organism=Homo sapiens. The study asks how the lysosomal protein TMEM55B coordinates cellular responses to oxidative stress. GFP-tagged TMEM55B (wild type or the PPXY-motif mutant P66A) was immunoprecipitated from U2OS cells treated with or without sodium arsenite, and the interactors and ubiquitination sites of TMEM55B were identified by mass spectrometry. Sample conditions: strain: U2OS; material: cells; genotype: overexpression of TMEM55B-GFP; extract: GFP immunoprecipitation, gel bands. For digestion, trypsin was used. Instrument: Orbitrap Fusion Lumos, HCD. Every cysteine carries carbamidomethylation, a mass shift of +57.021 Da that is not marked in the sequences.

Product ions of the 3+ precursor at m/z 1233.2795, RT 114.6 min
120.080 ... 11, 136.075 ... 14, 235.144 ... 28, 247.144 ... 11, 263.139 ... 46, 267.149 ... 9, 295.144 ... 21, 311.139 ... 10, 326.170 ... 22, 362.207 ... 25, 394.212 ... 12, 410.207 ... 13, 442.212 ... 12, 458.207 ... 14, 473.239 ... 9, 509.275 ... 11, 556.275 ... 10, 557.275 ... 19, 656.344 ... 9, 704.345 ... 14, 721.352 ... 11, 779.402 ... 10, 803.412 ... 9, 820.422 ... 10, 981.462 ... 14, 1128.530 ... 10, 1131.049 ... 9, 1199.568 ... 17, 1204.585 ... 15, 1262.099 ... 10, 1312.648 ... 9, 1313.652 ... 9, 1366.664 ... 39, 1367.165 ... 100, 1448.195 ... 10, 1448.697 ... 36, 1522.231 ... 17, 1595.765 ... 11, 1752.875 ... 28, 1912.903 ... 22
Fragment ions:
779.40  y(6)
981.46  y(8) +SD
1128.53  y(9) +F
1199.57  y(10) +A
1312.65  y(11) +I
1752.88  y(15)
1912.90  y(16) +C
1366.66  y(23) 2+
1448.20  y(24) 2+ +Y
263.14  b(2) +YV
362.21  b(3) +V
509.28  b(4) +F
656.34  b(5) +F
803.41  b(6) +F
235.14  a(2)
247.14  int(VF)
267.15  int(FF-CO)
295.14  int(FF)
311.14  int(FY)
326.17  int(PLD)
394.21  int(VFF)
442.21  int(FFF)
458.21  int(FFY)
473.24  int(PLDF)
721.35  int(PLDFTF)
120.08  imm(F)
136.08  imm(Y)
1313.65  y(11) iso1
1367.17  y(23) 2+ iso1
First choice: YVVFFFYPLDFTFVCPTEIIAFSDRAEEFK (confidence 90%)
Chemical formula: C181H249N35O47S; Theoretical neutral mass: 3696.7891 Da; Precursor error: +7.5 ppm; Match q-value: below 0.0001; Protein: Peroxiredoxin-1 (PRDX1, Q06830); Residues: 38-67; Taxon: Homo sapiens; Neutral mass: 3696.817 Da; Residues the ladder does not order: Y1-V2, P8-V14, P16-I19, S23-D24, R25-K30